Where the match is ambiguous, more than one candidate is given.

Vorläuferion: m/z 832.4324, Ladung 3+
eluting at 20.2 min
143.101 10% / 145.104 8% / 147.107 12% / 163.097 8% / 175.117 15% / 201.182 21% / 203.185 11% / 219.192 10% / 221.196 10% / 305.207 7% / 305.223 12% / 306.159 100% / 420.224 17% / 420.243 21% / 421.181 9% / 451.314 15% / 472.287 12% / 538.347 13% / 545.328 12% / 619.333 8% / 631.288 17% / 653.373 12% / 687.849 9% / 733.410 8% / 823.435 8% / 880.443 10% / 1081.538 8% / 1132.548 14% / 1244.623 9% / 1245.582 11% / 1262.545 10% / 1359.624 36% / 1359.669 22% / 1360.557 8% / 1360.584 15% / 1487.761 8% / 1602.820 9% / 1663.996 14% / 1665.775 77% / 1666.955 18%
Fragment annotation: 451.314 -> y1, 538.347 -> y2, 619.333 -> b3, 880.443 -> b5, 631.288 -> b8^2+
Call: [+304.2054]-ADQFNHDEIIDQLNSK[+304.2054]
ID confidence: 90%
Modifications: an iTRAQ 8-plex tag on the N-terminus and an iTRAQ 8-plex tag on K16; Chemical formula: C94[13C]14H171N29[15N]2O36; Calculated monoisotopic mass: 2494.2913 Da; Precursor error: -6.4 ppm; From protein: Protein CROWDED NUCLEI (Ahy_A01g003313, A0A445ESX2); Location: 999-1014

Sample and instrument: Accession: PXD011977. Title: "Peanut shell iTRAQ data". Sample organism: Arachis hypogaea. Experimental condition: run type: fraction series; material: shell; extract: high-pH reversed-phase peptide fraction; itraq channels: mixed treatment conditions. Enzymatic digestion was performed using trypsin. Instrument = TripleTOF 5600.